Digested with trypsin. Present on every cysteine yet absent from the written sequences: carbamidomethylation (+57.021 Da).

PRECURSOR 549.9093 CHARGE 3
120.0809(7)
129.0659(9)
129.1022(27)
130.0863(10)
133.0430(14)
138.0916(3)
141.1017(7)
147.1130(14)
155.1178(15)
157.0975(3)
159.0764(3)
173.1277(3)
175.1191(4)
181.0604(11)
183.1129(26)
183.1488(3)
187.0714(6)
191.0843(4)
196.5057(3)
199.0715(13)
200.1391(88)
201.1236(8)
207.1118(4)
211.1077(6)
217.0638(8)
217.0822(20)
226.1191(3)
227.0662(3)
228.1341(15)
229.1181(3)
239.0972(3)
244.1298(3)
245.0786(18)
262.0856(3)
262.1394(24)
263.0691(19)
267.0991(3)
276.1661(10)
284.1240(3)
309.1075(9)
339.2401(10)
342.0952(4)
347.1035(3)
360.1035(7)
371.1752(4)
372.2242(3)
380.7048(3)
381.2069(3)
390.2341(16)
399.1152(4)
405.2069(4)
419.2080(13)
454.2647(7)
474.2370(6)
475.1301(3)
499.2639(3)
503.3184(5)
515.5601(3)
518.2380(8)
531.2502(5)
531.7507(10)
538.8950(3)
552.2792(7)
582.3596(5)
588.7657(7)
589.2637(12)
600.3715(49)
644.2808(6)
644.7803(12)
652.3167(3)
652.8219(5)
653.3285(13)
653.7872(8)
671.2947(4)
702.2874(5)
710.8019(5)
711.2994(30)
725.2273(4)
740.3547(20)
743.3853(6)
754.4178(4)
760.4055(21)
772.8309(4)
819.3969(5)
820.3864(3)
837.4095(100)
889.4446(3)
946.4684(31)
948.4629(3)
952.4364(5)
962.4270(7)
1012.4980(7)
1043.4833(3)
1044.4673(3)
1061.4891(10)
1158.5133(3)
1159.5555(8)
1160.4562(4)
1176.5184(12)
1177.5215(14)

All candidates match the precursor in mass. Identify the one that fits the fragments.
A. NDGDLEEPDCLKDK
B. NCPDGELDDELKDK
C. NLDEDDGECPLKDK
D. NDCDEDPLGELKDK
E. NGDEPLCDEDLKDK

C

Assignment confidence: 0.99
Fragment ions: 129.10 [y1-H2O]; 130.09 [y1-NH3]; 133.04 [immonium C(cam)]; 147.11 [y1]; 200.14 [a2]; 211.11 [b2-NH3]; 228.13 [b2]; 244.13 [y2-H2O]; 262.14 [y2]; 339.24 [int. PLK]; 342.10 [int. DED-H2O]; 347.10 [int. GEC]; 360.10 [int. DED]; 371.18 [int. CPL]; 372.22 [y3-H2O]; 380.70 [y6^2]; 390.23 [y3]; 454.26 [int. PLKD]; 475.13 [int. DEDD]; 503.32 [y4]; 531.25 [y9^2]; 582.36 [y5-H2O]; 588.77 [y10^2]; 600.37 [y5]; 644.28 [y11-H2O^2]; 702.29 [y12-NH3^2]; 710.80 [y12^2]; 760.41 [y6]; 889.44 [y7]; 946.47 [y8]; 1043.48 [y9-H2O]; 1044.47 [y9-NH3]; 1061.49 [y9]; 1158.51 [y10-H2O]; 1176.52 [y10]; 1177.52 [y10 M+1]
Looks chimeric with: M(ox)DPSTFETR, 2+, precursor 550.24. Ions: 175.12 [y1]; 263.07 [b2]; 276.17 [y2]; 405.21 [y3]; 552.28 [y4]; 653.33 [y5]; 740.35 [y6]; 837.41 [y7]; 952.44 [y8]